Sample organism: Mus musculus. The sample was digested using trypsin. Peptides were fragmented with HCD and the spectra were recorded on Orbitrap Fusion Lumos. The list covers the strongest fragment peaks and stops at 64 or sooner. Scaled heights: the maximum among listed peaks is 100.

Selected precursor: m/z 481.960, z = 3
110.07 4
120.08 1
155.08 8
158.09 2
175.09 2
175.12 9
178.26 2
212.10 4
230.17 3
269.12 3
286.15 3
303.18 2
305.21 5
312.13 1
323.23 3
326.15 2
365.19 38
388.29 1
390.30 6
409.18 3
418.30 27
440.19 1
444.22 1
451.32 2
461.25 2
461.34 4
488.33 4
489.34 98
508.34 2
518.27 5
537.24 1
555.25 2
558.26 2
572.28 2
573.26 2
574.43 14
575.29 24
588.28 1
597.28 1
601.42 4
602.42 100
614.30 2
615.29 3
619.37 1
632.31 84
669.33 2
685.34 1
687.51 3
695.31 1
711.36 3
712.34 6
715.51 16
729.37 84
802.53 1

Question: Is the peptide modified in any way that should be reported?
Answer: Yes, namely a TMTpro tag on the N-terminus.

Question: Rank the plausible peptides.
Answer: [TMTpro]-LAIIPGGGGTQR
Probability: 0.99
Close rivals: none

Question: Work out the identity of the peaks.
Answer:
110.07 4 unassigned
120.08 1 unassigned
155.08 8 internal-PG
158.09 2 y1-NH3
175.09 2 unassigned
175.12 9 y1
178.26 2 unassigned
212.10 4 internal-PGG
230.17 3 unassigned
269.12 3 internal-PGGG
286.15 3 y2-NH3
303.18 2 y2
305.21 5 tag ion
312.13 1 unassigned
323.23 3 unassigned
326.15 2 internal-PGGGG
365.19 38 y8^2+
388.29 1 unassigned
390.30 6 a1
409.18 3 unassigned
418.30 27 b1
440.19 1 unassigned
444.22 1 y4-NH3
451.32 2 unassigned
461.25 2 y4
461.34 4 a2
488.33 4 unassigned
489.34 98 b2
508.34 2 unassigned
518.27 5 y5
537.24 1 unassigned
555.25 2 unassigned
558.26 2 y6-NH3
572.28 2 unassigned
573.26 2 unassigned
574.43 14 a3
575.29 24 y6
588.28 1 unassigned
597.28 1 unassigned
601.42 4 unassigned
602.42 100 b3
614.30 2 y7-H2O
615.29 3 y7-NH3
619.37 1 unassigned
632.31 84 y7
669.33 2 unassigned
685.34 1 unassigned
687.51 3 a4
695.31 1 unassigned
711.36 3 y8-H2O
712.34 6 y8-NH3
715.51 16 b4
729.37 84 y8
802.53 1 unassigned

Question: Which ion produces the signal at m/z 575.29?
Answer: The m/z 575.29 peak is y6, meaning the last 6 residues (GGGTQR), charge 1+.

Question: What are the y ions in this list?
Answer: y1, y2, y4, y5, y6, y7 and y8.

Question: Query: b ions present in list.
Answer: b1, b2, b3 and b4.